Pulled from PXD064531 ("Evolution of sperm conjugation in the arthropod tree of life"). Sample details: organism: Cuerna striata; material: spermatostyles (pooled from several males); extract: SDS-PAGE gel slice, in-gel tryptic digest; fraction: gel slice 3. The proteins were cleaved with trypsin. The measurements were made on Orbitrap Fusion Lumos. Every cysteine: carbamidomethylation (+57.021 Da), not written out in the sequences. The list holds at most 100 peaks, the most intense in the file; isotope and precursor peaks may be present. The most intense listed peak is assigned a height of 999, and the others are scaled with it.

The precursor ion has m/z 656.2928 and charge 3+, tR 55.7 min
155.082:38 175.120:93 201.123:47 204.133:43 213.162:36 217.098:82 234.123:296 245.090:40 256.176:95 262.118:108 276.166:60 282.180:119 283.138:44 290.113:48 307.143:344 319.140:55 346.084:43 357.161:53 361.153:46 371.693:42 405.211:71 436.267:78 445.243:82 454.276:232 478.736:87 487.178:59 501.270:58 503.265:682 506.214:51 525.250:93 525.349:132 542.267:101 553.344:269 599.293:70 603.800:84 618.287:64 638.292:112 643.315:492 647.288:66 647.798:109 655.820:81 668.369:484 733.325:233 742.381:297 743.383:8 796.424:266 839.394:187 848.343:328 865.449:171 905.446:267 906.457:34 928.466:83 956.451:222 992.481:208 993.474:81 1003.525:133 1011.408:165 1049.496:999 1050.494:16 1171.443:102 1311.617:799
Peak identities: y2 +CK at 307.143 | y4 +PV at 503.265 | y5 +D at 618.287 | y6 +D at 733.325 | y7 +D at 848.343 | y8 +Y at 1011.408 | y8^2+ at 506.214 | y9 +C at 1171.443 | b2 +RV at 256.176 | b4 +PT at 454.276 | b5 +V at 553.344 | b6 +D at 668.369 | b7 +Q at 796.424 | b8 +C at 956.451 | b8^2+ at 478.736 | y2-NH3 at 290.113 | b4-H2O at 436.267 | a5 at 525.349 | a8 at 928.466 | internal PVC at 357.161
Rank 1: RVPTVDQCYDDDPVCK, confident
PTMs: only the fixed ones
Matched intensity: 41%
Bonds covered: 11 of 15
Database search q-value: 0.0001
Source protein: NADH dehydrogenase [ubiquinone] 1 beta subcomplex subunit 10 (g.16703, A0A1B6FQ70)
Measured neutral mass: 1965.857 Da